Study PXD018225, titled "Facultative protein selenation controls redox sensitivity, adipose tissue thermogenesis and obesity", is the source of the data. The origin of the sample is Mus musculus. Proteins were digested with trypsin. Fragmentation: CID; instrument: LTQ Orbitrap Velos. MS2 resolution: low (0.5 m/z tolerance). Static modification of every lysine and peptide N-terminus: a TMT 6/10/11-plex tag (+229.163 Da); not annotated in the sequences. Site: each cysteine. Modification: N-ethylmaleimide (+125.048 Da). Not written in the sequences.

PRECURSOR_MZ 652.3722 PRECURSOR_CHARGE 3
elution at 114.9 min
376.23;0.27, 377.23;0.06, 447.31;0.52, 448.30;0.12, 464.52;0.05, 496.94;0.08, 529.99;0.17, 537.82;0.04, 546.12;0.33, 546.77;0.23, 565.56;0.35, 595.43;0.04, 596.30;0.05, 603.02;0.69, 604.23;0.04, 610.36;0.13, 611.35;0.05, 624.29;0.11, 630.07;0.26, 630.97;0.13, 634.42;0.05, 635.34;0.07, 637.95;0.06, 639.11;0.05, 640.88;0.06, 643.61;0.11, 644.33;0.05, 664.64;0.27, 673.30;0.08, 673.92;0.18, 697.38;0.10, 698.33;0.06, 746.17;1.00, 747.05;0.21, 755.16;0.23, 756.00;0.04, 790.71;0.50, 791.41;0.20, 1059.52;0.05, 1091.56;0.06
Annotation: b12-18^2+ (746.17), y2 (447.31), b13^2+ (790.71), b9^2+ (565.56), y10^2+ or b11-18^2+ (664.64), y1 (376.23), b10^2+ (630.07), b12^2+ (755.16), b8^2+ (529.99), y3 (610.36), y2 13C (448.30), y4 (697.38), b11^2+ (673.30), y4 13C (698.33), y1 13C (377.23), y3 13C (611.35)
Assignment: ALTLMLDAAESYAK (0.90)
Bonds covered: 6 of 13; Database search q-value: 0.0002; Protein match: Spatacsin (Spg11, Q3UHA3); Species: Mus musculus